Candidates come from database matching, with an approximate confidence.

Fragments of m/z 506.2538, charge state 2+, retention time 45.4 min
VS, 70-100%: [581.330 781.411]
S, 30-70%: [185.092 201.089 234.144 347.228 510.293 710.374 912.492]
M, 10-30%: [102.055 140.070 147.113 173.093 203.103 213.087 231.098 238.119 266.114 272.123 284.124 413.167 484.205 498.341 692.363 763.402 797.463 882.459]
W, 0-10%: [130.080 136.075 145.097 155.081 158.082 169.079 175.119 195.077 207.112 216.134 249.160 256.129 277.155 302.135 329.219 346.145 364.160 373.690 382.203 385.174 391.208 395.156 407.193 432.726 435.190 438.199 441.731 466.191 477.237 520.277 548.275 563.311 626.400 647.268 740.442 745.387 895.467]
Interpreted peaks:
  147.11 y1 +K
  234.14 y2 +S
  347.23 y3 +L
  510.29 y4 +Y
  581.33 y5 +A
  710.37 y6 +E
  781.41 y7 +A
  391.21 y7^2
  882.46 y8 +T
  441.73 y8^2
  231.10 b2 +ET
  302.14 b3 +A
  216.13 y2-H2O
  329.22 y3-H2O
  692.36 y6-H2O
  763.40 y7-H2O
  382.20 y7-H2O^2
  432.73 y8-H2O^2
  213.09 b2-H2O
  284.12 b3-H2O
  413.17 b4-H2O
  484.21 b5-H2O
  647.27 b6-H2O
  102.06 a1
  203.10 a2
  145.10 internal-TA-CO
  155.08 internal-TA-H2O
  173.09 internal-TA
  201.09 internal-AE
  249.16 internal-YL-CO
  277.16 internal-YL
  435.19 internal-AEAY
  477.24 internal-EAYL
  136.08 imm. Y
Best match: ETAEAYLSK
Conf.: 0.99
Competing matches: none in contention
Monoisotopic mass: 1010.4920 Da
Order taken from the database: none
Looks chimeric with: VDGNQPLIR [z=2] - y1 175.12, b3 272.12, y4 498.34, y5 626.40, y6 740.44, y7 797.46, y8 912.49

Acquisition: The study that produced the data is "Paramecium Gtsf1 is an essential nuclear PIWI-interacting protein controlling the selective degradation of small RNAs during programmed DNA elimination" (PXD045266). The sample originates from Paramecium triaurelia. Conditions of this sample: strain: 51; material: whole cells; time: about 1.5 h before onset of autogamy; extract: anti-FLAG immunoprecipitation. Proteolysis: trypsin. Data were collected on LTQ Orbitrap Elite.